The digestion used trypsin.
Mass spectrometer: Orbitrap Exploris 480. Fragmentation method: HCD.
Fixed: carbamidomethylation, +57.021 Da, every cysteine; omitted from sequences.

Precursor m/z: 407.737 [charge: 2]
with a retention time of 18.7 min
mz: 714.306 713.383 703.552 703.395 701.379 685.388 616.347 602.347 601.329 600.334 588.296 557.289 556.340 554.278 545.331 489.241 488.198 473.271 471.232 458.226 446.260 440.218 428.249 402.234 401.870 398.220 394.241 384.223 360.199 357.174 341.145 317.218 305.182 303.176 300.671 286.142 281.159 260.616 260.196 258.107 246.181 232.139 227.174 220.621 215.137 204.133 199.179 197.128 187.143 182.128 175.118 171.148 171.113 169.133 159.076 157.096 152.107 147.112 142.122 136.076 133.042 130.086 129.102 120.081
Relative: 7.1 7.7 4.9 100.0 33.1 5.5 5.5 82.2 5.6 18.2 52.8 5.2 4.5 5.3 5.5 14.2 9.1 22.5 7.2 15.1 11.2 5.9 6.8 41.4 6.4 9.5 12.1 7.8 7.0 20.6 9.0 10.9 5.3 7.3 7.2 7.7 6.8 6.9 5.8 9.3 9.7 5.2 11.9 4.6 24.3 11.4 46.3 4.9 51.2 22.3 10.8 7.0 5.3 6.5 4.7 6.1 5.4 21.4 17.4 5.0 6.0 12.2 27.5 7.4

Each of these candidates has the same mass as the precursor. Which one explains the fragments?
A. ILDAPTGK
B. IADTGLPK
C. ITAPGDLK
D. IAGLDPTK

Candidate A. Tally of matched b and y ions: 8 for A, 3 for B, 6 for C and 2 for D.

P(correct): 0.99
Fragment matches: y1 (147.11) | y2 (204.13) | y3 (305.18) | y4 (402.23) | y5 (473.27) | y6 (588.30) | y7 (701.38) | b2 (227.17) | y1-H2O (129.10) | y1-NH3 (130.09) | y4-H2O (384.22) | y6-NH3++ (286.14) | a2 (199.18)